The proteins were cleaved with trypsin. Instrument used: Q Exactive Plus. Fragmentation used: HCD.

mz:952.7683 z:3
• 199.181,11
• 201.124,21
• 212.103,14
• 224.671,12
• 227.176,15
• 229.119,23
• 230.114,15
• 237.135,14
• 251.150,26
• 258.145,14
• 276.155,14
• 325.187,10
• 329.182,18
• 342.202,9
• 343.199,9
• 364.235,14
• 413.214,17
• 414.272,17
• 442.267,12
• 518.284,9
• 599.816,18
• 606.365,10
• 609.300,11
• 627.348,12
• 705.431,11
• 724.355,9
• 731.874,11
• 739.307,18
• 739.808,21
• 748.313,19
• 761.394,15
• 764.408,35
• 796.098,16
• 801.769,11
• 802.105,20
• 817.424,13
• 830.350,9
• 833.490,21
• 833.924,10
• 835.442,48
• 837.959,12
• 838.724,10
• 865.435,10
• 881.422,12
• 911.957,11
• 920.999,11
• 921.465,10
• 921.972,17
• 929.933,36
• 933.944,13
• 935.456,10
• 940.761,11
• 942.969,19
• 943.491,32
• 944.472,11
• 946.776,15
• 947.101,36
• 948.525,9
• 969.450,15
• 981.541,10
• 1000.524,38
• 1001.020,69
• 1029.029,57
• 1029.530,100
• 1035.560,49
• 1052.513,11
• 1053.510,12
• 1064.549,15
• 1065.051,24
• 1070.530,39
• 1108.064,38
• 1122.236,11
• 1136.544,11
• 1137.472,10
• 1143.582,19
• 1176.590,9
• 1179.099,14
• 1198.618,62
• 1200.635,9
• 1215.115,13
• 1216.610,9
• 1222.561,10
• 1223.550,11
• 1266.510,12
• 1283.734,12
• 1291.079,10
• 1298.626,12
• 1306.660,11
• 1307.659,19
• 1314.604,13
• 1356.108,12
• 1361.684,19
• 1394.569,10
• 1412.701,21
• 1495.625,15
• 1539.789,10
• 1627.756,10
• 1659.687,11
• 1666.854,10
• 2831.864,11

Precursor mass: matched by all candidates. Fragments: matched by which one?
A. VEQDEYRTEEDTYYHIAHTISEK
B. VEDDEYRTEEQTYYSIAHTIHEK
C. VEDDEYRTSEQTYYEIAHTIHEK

B (VEDDEYRTEEQTYYSIAHTIHEK). Counting the matched b and y ions gives 13 for A, 22 for B and 12 for C.

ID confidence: 99%
What each peak is: 1198.618 (y10), 1035.560 (y9), 835.442 (y7), 947.101 (parent-NH3^3), 764.408 (y6), 229.119 (b2), 739.808 (b12-NH3^2), 201.124 (a2), 748.313 (b12^2), 1361.684 (y11), 739.307 (b12-H2O^2), 599.816 (y10^2), 413.214 (y3), 946.776 (parent-H2O^3), 1495.625 (b12), 276.155 (y2), 258.145 (y2-H2O), 817.424 (y7-H2O), 1314.604 (y21^2), 627.348 (y5), 1266.510 (b10), 1053.510 (y17^2), 731.874 (y12^2), 1137.472 (b9), 1291.079 (b21^2), 1394.569 (b11), 1222.561 (b20^2), 518.284 (y9^2), 948.525 (y8)